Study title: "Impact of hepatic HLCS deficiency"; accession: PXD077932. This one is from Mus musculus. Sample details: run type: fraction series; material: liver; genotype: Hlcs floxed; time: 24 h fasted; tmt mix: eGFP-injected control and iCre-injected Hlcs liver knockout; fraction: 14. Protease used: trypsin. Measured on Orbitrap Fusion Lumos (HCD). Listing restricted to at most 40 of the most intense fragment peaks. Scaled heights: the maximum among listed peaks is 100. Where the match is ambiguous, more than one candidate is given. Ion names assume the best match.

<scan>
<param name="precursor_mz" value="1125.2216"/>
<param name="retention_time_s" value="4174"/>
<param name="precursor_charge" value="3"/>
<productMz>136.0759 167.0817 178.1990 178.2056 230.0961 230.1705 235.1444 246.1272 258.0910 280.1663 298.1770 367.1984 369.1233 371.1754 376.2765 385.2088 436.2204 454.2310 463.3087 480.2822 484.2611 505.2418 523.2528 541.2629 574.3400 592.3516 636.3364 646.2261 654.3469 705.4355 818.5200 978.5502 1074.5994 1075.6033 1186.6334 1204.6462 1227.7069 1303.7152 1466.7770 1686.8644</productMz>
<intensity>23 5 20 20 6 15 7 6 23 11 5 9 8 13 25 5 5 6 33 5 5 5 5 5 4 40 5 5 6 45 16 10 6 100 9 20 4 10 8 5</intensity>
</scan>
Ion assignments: y1 +K[TMT6plex] (376.2765) | y2 +S (463.3087) | y3 +E (592.3516) | y4 +I (705.4355) | y5 +I (818.5200) | y6 +C[Carbamidomethyl] (978.5502) | y7 +P (1075.6033) | y8 +E (1204.6462) | y9 +V (1303.7152) | y10 +Y (1466.7770) | y12 +GY (1686.8644) | y3-H2O (574.3400) | y8-H2O (1186.6334) | b5-H2O (454.2310) | b6-H2O (541.2629) | b7-H2O (654.3469) | internal PC[Carbamidomethyl]-CO (230.0961) | internal PC[Carbamidomethyl] (258.0910) | internal PSL-H2O (280.1663) | internal PSL (298.1770) | internal PC[Carbamidomethyl]I (371.1754) | internal SPSL (385.2088) | internal PC[Carbamidomethyl]II (484.2611) | imm(Y) (136.0759) | intact tag (230.1705)
Best candidate: SSPSLSILAGGQC[Carbamidomethyl]NESVGYYVEPC[Carbamidomethyl]IIESK[TMT6plex] (high)
Chemical formula: C143[13C]4H234N35[15N]O50S2; Theoretical neutral mass: 3372.6420 Da; Error: +0.3 ppm; Share of listed intensity explained: 80%; Backbone bonds with an ion: 11 of 28; Taxon: Mus musculus; Order taken from the database: S1-V17, G18-Y19